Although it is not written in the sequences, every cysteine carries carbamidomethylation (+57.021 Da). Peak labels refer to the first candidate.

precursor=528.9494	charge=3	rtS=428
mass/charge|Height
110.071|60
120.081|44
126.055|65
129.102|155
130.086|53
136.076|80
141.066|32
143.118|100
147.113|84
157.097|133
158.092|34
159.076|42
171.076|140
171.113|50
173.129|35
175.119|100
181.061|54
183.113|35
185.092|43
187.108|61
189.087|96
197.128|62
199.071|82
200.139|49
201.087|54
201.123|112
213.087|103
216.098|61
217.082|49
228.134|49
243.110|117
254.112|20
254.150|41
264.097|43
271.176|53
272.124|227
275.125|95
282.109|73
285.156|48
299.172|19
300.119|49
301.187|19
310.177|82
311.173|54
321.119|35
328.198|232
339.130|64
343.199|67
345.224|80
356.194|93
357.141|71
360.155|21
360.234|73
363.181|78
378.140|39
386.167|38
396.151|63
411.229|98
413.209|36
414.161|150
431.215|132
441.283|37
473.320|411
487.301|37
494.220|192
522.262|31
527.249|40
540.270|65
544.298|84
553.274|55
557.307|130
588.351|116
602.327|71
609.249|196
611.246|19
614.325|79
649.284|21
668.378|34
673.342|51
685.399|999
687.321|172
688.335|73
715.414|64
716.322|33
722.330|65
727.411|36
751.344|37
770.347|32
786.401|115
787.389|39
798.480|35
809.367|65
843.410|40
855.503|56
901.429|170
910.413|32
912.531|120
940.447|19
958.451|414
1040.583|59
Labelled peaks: 685.399 y6; 473.320 y4; 129.102 y1-18; 414.161 b5-18; 912.531 y9; 243.110 int(GAGG); 588.351 y5; 189.087 a2; 147.113 y1; 199.071 b2-18; 360.234 y3; 357.141 b4-18; 343.199 y6^2+; 216.098 int(TGG); 1040.583 y11; 855.503 y8; 130.086 y1-17; 300.119 b3-18; 228.134 int(GGL); 217.082 b2; 285.156 int(GGLG); 527.249 b6-18; 798.480 y7; 668.378 y6-17; 299.172 int(GLGA)
Possible identities:
  ESTGGLGAGGIPDIGRK, high
PTMs: none
Chemical formula: C66H113N21O24
Theoretical neutral mass: 1583.8267 Da
Share of listed intensity explained: 35%
Observed mass: 1583.826 Da
Further peaks fit a co-eluting peptide: HHGVIETSLDMGMR/3 at m/z 528.25, with 175.119 y1; 275.125 b2; 363.181 y3; 431.215 b4; 494.220 y4; 544.298 b5; 609.249 y5; 673.342 b6; 722.330 y6; 809.367 y7; 910.413 y8

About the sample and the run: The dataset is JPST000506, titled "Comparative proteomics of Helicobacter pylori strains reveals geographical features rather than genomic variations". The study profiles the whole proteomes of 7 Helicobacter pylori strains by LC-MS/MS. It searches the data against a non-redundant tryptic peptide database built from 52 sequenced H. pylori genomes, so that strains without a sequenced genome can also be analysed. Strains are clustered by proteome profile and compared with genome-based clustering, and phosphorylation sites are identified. Experimental condition: organism: Helicobacter pylori. The digestion used trypsin.